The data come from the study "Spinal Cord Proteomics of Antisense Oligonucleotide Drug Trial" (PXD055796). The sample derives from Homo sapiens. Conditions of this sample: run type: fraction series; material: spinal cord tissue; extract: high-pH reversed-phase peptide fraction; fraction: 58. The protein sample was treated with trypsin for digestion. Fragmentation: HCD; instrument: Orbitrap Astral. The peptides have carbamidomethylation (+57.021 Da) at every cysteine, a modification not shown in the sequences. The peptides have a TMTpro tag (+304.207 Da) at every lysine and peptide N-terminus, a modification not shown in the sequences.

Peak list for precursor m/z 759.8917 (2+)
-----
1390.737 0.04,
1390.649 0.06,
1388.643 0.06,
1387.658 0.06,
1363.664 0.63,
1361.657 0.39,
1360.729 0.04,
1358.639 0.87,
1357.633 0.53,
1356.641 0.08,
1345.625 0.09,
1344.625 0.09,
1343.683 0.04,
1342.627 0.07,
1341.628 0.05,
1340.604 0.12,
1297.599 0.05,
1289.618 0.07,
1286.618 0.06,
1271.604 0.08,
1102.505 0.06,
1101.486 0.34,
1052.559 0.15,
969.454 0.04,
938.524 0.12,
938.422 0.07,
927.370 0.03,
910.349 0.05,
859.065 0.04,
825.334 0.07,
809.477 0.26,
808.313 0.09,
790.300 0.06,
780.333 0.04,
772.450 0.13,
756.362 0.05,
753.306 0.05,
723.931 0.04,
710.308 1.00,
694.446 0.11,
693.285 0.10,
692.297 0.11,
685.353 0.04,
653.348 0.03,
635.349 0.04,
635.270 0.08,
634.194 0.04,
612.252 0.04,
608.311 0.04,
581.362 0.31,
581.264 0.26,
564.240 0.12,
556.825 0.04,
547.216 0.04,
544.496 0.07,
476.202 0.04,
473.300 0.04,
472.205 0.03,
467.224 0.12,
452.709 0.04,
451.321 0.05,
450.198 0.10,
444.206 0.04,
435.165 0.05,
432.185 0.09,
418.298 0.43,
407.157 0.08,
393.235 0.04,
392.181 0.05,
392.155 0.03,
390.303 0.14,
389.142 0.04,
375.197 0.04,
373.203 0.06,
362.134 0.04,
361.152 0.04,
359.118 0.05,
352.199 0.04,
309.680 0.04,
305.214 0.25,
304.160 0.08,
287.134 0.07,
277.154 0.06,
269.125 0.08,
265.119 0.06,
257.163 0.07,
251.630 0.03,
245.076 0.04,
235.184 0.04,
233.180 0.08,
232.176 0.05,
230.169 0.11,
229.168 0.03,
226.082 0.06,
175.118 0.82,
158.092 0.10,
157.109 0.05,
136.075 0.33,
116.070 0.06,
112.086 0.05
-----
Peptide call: IYLDENYER - very high, 99%
Monoisotopic mass: 1517.7687 Da
Matched intensity: 50%
Protein's organism: Homo sapiens
Measured neutral mass: 1517.769 Da
Peak identities:
112.09  immonium R-NH3
136.08  immonium Y
157.11  y1-H2O
158.09  y1-NH3
175.12  y1
245.08  internal-DE
277.15  internal-YL
287.13  y2-NH3
304.16  y2
305.21  tag ion
359.12  internal-DEN
389.14  internal-ENY-H2O
390.30  a1
392.18  internal-YLD
407.16  internal-ENY
418.30  b1
450.20  y3-NH3
467.22  y3
472.21  internal-LDEN
564.24  y4-NH3
581.26  y4
581.36  b2
692.30  y5-H2O
693.29  y5-NH3
694.45  b3
710.31  y5
808.31  y6-NH3
809.48  b4
825.33  y6
938.42  y7
938.52  b5
1052.56  b6
1101.49  y8